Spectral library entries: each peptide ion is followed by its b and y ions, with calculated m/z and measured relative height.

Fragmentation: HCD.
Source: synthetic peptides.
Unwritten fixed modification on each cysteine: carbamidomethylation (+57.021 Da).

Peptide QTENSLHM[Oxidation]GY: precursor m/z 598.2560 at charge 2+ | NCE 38
182.081=39.0 (y1); 230.114=22.0 (b2); 239.103=22.0 (y2); 359.156=4.0 (b3); 386.138=52.0 (y3); 507.719=7.0 (b9^2)
523.197=100.0 (y4); 636.281=18.0 (y5); 723.313=22.0 (y6); 837.356=22.0 (y7); 966.399=10.0 (y8); 1067.446=6.0 (y9)

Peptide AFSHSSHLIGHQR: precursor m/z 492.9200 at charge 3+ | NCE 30
175.119=15.0 (y1); 219.113=19.0 (b2); 220.622=5.0 (y3^2); 249.133=4.0 (y4^2); 303.178=10.0 (y2); 305.675=10.0 (y5^2)
362.217=11.0 (y6^2); 377.667=38.0 (b7^2); 430.746=7.0 (y7^2); 434.209=26.0 (b8^2); 440.236=21.0 (y3); 474.262=4.0 (y8^2)
490.751=2.0 (b9^2); 497.258=100.0 (y4); 517.778=30.0 (y9^2); 586.308=35.0 (y10^2); 610.342=86.0 (y5); 617.268=2.0 (b6)
629.824=93.0 (y11^2); 651.821=1.0 (b12^2); 703.358=9.0 (y12^2); 723.426=25.0 (y6); 754.327=29.0 (b7); 860.485=6.0 (y7)
867.411=8.0 (b8); 947.517=8.0 (y8); 1034.549=12.0 (y9)

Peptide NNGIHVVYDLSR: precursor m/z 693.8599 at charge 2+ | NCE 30
175.119=10.0 (y1); 229.093=32.0 (b2); 286.115=41.0 (b3); 375.235=38.0 (y3); 399.199=7.0 (b4); 494.764=61.0 (y8^2)
536.258=25.0 (b5); 579.817=28.0 (y10^2); 635.326=30.0 (b6); 636.838=20.0 (y11^2); 653.325=30.0 (y5); 752.394=55.0 (y6)
851.462=55.0 (y7); 988.521=100.0 (y8); 1012.485=9.0 (b9)

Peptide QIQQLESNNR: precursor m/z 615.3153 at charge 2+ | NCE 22
175.119=8.0 (y1); 242.150=37.0 (b2); 289.162=9.0 (y2); 370.208=22.0 (b3); 403.205=12.0 (y3); 430.715=4.0 (y7^2)
490.237=72.0 (y4); 494.744=37.0 (y8^2); 498.267=11.0 (b4); 551.286=6.0 (y9^2); 611.351=14.0 (b5); 619.279=100.0 (y5)
732.363=59.0 (y6); 740.394=8.0 (b6); 860.422=56.0 (y7); 988.481=71.0 (y8)

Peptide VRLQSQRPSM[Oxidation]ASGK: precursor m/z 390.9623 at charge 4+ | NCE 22
128.592=1.0 (b2^2); 147.113=5.0 (y1); 181.605=2.0 (y4^2); 185.134=1.0 (b3^2); 204.134=11.0 (y2); 249.163=13.0 (b4^2)
255.123=2.0 (y5^2); 256.177=18.0 (b2); 290.175=3.0 (b7^3); 291.166=25.0 (y3); 292.679=6.0 (b5^2); 347.165=3.0 (y7^2)
351.537=2.0 (b9^3); 355.510=6.0 (y10^3); 362.203=45.0 (y4); 369.261=10.0 (b3); 400.549=2.0 (b10^3); 425.216=32.0 (y8^2)
434.759=7.0 (b7^2); 435.891=5.0 (y12^3); 472.246=3.0 (b13^3); 487.925=36.0 (y13^3); 489.245=37.0 (y9^2); 497.319=19.0 (b4)
526.802=31.0 (b9^2); 532.761=100.0 (y10^2); 584.352=4.0 (b5); 596.271=1.0 (y6); 596.791=6.0 (y11^2); 600.319=19.0 (b10^2)
635.838=4.0 (b11^2); 693.324=3.0 (y7)

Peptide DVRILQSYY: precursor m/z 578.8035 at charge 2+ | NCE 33
182.081=100.0 (y1); 215.103=4.0 (b2); 345.145=31.0 (y2); 363.219=9.0 (b6^2); 371.204=13.0 (b3); 406.735=9.0 (b7^2)
432.177=3.0 (y3); 484.288=11.0 (b4); 597.372=33.0 (b5); 725.430=46.0 (b6); 812.462=72.0 (b7); 942.504=3.0 (y7)
975.526=32.0 (b8)

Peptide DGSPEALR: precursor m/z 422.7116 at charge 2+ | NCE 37
173.056=51.0 (b2); 175.119=42.0 (y1); 260.088=6.0 (b3); 288.203=10.0 (y2); 293.171=49.0 (y5^2); 359.240=63.0 (y3)
488.283=83.0 (y4); 585.336=100.0 (y5); 672.367=5.0 (y6); 729.389=2.0 (y7)

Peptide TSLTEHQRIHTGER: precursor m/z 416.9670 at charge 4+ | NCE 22
189.087=11.0 (b2); 361.183=1.0 (y3); 378.536=4.0 (y9^3); 421.550=3.0 (y10^3); 434.741=1.0 (y7^2); 455.232=29.0 (y11^3)
462.231=2.0 (y4); 492.927=100.0 (y12^3); 498.770=5.0 (y8^2); 521.938=76.0 (y13^3); 567.300=5.0 (y9^2); 631.821=4.0 (y10^2)
682.345=7.0 (y11^2)

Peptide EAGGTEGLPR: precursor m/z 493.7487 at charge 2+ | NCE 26
175.119=5.0 (y1); 201.087=15.0 (b2); 258.108=2.0 (b3); 272.172=85.0 (y2); 315.130=1.0 (b4); 336.687=7.0 (y6^2)
365.198=2.0 (y7^2); 385.256=11.0 (y3); 393.709=2.0 (y8^2); 416.178=2.0 (b5); 429.227=3.0 (y9^2); 442.277=100.0 (y4)
571.320=63.0 (y5); 672.367=21.0 (y6); 729.389=13.0 (y7); 786.410=62.0 (y8); 857.448=4.0 (y9)

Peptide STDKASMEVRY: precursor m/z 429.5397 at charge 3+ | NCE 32
182.081=50.0 (y1); 189.087=14.0 (b2); 338.182=31.0 (y2); 437.251=88.0 (y3); 492.253=16.0 (y8^2); 503.246=15.0 (b5)
566.293=86.0 (y4); 590.278=18.0 (b6); 600.290=10.0 (y10^2); 697.334=36.0 (y5); 784.366=64.0 (y6); 855.403=100.0 (y7)

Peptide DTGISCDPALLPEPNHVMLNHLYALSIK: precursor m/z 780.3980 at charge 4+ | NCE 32
147.113=8.0 (y1); 217.082=15.0 (b2); 260.197=5.0 (y2); 274.103=40.0 (b3); 347.229=12.0 (y3); 387.187=13.0 (b4)
460.313=6.0 (y4); 472.782=1.0 (y8^2); 474.219=6.0 (b5); 531.350=8.0 (y5); 583.987=7.0 (y15^3); 634.250=3.0 (b6)
651.866=1.0 (y11^2); 659.352=14.0 (y17^3); 694.413=14.0 (y6); 697.047=4.0 (y18^3); 701.400=2.0 (y12^2); 749.277=4.0 (b7)
769.929=8.0 (y13^2); 790.772=4.0 (y21^3); 807.497=7.0 (y7); 826.951=3.0 (y14^2); 875.477=58.0 (y15^2); 917.367=11.0 (b9)
939.998=5.0 (y16^2); 944.556=5.0 (y8); 988.525=100.0 (y17^2); 1030.451=8.0 (b10); 1045.067=23.0 (y18^2); 1058.599=6.0 (y9)
1101.609=8.0 (y19^2); 1137.127=4.0 (y20^2); 1143.535=1.0 (b11); 1171.683=4.0 (y10); 1185.654=14.0 (y21^2); 1243.167=3.0 (y22^2)
1302.724=11.0 (y11); 1401.792=5.0 (y12); 1538.851=1.0 (y13); 1749.947=2.0 (y15); 1976.042=1.0 (y17)

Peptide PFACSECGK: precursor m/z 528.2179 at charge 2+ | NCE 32
147.113=4.0 (y1); 204.134=7.0 (y2); 245.128=35.0 (b2); 316.166=12.0 (b3); 364.165=24.0 (y3); 370.639=2.0 (y6^2)
476.196=4.0 (b4); 479.691=2.0 (y8^2); 493.208=7.0 (y4); 580.240=20.0 (y5); 692.271=2.0 (b6); 740.270=34.0 (y6)
811.307=100.0 (y7); 958.376=60.0 (y8)

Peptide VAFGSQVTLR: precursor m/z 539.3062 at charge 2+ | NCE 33
171.113=29.0 (b2); 175.119=21.0 (y1); 288.203=5.0 (y2); 389.251=20.0 (y3); 454.253=10.0 (y8^2); 488.319=26.0 (y4)
616.378=15.0 (y5); 703.410=28.0 (y6); 760.431=100.0 (y7); 907.500=81.0 (y8); 978.537=30.0 (y9)

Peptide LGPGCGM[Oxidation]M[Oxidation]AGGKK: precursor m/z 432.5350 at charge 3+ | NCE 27
147.113=6.0 (y1); 171.113=21.0 (b2); 275.208=2.0 (y2); 304.165=3.0 (y6^2); 332.229=3.0 (y3); 389.251=20.0 (y4)
406.194=5.0 (y8^2); 460.288=13.0 (y5); 486.209=6.0 (y9^2); 514.720=22.0 (y10^2); 542.239=4.0 (b6); 563.246=91.0 (y11^2)
591.757=100.0 (y12^2); 607.323=6.0 (y6); 689.275=3.0 (b7); 811.380=4.0 (y8); 1028.432=3.0 (y10)